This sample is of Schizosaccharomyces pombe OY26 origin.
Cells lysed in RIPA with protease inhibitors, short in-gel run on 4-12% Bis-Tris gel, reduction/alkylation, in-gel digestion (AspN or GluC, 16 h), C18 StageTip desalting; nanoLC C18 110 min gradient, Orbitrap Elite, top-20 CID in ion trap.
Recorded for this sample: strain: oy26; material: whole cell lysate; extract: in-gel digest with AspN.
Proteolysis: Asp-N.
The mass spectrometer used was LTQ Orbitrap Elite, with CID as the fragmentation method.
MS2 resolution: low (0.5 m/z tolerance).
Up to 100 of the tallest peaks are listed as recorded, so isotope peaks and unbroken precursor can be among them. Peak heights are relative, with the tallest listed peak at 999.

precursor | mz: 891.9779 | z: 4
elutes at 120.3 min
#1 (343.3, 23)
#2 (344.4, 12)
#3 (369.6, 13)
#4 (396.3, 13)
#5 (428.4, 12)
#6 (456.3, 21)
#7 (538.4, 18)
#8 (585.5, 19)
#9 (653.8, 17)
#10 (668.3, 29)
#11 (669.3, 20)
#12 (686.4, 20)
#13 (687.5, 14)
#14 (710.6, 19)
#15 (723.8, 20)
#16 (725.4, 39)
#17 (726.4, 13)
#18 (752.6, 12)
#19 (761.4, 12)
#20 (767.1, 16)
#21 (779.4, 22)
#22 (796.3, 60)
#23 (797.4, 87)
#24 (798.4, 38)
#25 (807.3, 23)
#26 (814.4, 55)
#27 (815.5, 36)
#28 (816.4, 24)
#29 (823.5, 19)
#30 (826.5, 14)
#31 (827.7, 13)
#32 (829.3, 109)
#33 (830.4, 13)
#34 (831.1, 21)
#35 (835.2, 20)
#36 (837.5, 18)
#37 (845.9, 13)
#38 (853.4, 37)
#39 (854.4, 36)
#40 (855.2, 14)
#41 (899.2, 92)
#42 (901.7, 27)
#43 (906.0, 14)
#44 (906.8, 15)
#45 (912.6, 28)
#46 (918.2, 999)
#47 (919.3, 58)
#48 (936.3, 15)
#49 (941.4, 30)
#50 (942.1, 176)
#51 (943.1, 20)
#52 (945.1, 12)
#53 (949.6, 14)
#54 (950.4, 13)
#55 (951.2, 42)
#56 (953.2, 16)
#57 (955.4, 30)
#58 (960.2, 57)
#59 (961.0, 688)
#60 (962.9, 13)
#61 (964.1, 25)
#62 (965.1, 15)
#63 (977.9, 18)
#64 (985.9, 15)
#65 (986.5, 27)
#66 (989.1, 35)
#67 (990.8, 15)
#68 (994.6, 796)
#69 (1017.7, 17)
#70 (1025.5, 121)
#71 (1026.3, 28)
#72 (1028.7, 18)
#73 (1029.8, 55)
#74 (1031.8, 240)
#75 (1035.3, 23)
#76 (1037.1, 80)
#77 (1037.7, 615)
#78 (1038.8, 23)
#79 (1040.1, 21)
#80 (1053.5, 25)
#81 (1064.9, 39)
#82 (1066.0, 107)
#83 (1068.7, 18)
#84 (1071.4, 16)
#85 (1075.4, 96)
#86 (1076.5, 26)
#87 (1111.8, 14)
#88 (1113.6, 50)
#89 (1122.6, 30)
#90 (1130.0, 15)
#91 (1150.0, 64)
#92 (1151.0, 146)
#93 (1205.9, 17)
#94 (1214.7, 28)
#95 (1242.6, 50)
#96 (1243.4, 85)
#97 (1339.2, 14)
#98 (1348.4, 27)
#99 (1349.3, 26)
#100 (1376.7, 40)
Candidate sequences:
1. DLNIETGAGPLGQGIASAVGLAIGKAHSAAVYNKPGF | firm, 99%
Formula: C159H254N44O49; Monoisotopic mass: 3563.8736 Da; Share of listed intensity explained: 63%; Bonds covered: 10 of 36; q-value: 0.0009; Protein's organism: Schizosaccharomyces pombe
Peak annotations:
343.3 → b3
456.3 → b4
668.3 → b6-H2O
796.3 → b8-H2O
797.4 → b8-NH3
798.4 → b8-NH3 M+1
814.4 → b8
815.5 → b8 M+1
829.3 → y26+++
853.4 → b9-H2O
899.2 → y28+++
918.2 → y29+++
961.0 → y31+++
994.6 → b22-H2O++ or y32+++
1029.8 → y21++
1037.7 → y33+++
1053.5 → y10
1075.4 → y34+++
1150.0 → y24++
1151.0 → y36+++
1242.6 → y26++